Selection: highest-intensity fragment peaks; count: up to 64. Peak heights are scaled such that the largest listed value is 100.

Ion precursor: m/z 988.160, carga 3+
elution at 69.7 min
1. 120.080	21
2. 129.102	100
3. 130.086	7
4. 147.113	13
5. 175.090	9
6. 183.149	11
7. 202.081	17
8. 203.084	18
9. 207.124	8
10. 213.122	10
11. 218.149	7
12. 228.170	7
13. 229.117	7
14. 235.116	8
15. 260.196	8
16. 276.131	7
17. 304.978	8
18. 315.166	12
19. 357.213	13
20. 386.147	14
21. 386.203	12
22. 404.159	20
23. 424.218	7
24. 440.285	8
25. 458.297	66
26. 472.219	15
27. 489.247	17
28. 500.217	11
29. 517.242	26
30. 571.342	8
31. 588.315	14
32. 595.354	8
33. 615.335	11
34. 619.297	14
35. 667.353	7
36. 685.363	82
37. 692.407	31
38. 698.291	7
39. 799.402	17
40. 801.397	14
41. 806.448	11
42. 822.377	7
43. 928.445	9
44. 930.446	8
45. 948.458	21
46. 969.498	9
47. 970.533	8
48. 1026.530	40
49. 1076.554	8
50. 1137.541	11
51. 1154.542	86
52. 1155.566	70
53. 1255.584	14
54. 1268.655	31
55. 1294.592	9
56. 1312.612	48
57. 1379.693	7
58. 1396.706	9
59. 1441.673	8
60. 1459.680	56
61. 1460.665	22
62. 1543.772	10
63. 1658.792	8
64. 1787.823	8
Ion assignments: y1 +K (147.113); y2 +I (260.196); y4 +PT (458.297); y5 +H (595.354); y6 +P (692.407); y7 +N (806.448); y8 +Y (969.498); y9 +G (1026.530); y10 +E (1155.566); y11 +I (1268.655); y12 +Q (1396.706); y13 +F (1543.772); y14 +D (1658.792); y15 +E (1787.823); b2 +KV (228.170); b3 +E (357.213); b5 +TI (571.342); b7 +DD (801.397); b8 +F (948.458); b9 +K (1076.554); b10^2 +V (588.315); y1-H2O (129.102); y1-NH3 (130.086); y4-H2O (440.285); y10-H2O (1137.541); y12-NH3 (1379.693); b8-H2O (930.446); immonium F (120.080)
Assignment: KVETIDDFKVEDFQIEGYNPHPTIK
Posterior probability: 99%
Elemental formula: C135H204N32O43 | Theoretical neutral mass: 2961.4760 Da | Cleavages seen: 20 of 24 | Precursor neutral mass: 2961.458 Da | Stretches of unproven order: K1-V2, T4-I5, P22-T23
Probably co-isolated: MASNIFGTPEENPPSWAK, 2+, precursor 988.46. Ions: b2 (203.084); y2 (218.149); b4 (404.159); b5 (517.242); y6 (685.363); y7 (799.402); b8 (822.377); y8 (928.445); y10 (1154.542); y11 (1255.584); y12 (1312.612); y13 (1459.680)

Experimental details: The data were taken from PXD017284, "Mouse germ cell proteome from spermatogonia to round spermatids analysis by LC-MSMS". The material is from Mus musculus. Sample conditions: material: male germ cells; fraction: fraction 2. The proteins were cleaved with trypsin. MS/MS on Q Exactive HF, fragmentation by HCD.